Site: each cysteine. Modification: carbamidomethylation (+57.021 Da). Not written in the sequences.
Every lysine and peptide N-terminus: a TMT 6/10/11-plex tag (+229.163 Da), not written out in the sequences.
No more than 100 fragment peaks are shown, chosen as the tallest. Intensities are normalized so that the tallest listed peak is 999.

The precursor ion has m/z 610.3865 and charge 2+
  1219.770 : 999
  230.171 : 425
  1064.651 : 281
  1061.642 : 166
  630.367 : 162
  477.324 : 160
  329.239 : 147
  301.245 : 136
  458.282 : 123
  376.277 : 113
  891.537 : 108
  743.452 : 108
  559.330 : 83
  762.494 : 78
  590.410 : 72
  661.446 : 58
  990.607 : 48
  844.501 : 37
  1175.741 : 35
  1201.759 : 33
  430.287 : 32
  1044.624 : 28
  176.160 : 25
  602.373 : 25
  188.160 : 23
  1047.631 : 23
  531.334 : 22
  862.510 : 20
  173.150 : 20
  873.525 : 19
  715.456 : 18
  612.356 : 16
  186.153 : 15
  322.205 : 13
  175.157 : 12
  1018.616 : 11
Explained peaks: 1219.77 (parent) | 230.17 (whole tag) | 630.37 (b(4)) | 477.32 (y(2)) | 329.24 (b(1)) | 301.25 (a(1)) | 458.28 (b(2)) | 376.28 (y(1)) | 891.54 (y(6)) | 743.45 (b(5)) | 559.33 (b(3)) | 762.49 (y(5)) | 590.41 (y(3)) | 661.45 (y(4)) | 844.50 (b(6)) | 430.29 (a(2)) | 602.37 (a(4)) | 531.33 (a(3)) | 873.53 (y(6)-H2O) | 715.46 (a(5)) | 612.36 (b(4)-H2O)
Plausible peptides:
1. VETAITK, near certain, 99%
Mods: only the fixed ones
Monoisotopic mass: 1218.7589 Da
Precursor mass error: -0.4 ppm
Bonds covered: 6 of 6
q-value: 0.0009
From protein: WD repeat-containing protein 43 (WDR43, Q15061)
Residues: 385-391
Organism: Homo sapiens
Neutral mass: 1218.758 Da
Residues the ladder does not order: none

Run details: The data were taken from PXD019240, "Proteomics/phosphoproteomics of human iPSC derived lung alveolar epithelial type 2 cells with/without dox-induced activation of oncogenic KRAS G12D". The sample comes from Homo sapiens. Experimental condition: strain: iPSC line with NKX2-1 GFP and SFTPC tdTomato reporters; material: iPSC-derived alveolar epithelial type 2 cells; genotype: doxycycline-inducible KRAS G12D in AAVS1; extract: whole proteome; tmt mix: doxycycline vs vehicle. enzyme=trypsin. Acquisition instrument: Q Exactive HF-X. Charge deconvolution was applied to those fragments whose charge was readable.